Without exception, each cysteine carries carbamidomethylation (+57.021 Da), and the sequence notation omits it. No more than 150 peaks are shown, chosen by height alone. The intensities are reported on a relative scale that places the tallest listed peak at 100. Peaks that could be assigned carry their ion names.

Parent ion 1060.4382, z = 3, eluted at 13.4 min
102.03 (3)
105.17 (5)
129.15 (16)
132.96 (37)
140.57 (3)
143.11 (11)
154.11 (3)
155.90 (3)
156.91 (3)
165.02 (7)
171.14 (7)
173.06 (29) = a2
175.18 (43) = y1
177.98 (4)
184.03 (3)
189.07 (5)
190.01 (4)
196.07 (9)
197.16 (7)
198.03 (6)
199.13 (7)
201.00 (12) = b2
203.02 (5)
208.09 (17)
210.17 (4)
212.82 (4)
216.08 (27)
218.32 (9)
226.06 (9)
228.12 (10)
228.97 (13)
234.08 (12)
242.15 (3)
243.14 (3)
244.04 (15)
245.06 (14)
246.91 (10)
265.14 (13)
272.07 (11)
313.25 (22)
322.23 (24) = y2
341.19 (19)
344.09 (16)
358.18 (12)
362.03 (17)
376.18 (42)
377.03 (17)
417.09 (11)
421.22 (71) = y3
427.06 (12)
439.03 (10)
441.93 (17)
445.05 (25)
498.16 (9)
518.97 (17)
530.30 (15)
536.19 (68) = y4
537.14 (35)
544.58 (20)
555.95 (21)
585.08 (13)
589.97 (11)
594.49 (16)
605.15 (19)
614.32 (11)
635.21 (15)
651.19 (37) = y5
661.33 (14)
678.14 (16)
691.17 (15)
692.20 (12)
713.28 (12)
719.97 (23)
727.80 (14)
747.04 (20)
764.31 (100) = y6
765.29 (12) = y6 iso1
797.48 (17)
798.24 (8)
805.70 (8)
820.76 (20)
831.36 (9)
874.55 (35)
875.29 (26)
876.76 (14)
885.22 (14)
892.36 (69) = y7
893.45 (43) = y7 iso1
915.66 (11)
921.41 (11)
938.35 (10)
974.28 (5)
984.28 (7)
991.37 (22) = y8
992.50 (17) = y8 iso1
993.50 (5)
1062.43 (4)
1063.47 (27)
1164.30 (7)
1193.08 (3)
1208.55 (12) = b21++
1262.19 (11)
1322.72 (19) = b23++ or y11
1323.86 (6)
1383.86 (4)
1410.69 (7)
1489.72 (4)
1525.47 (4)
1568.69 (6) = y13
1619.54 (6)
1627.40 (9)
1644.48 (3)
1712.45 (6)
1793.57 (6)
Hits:
* AECSQCSNNESKSEMDEMAVQLDDVFR 0.90
Precursor mass error: -0.6 ppm; Matched intensity: 33%; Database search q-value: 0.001; Precursor neutral mass: 3178.293 Da

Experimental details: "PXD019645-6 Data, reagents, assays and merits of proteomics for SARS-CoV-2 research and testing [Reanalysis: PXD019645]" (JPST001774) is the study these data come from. Protease: trypsin. Mass spectrometer used: Orbitrap Fusion Lumos. Fragment masses are of low resolution, good to about 0.5 m/z.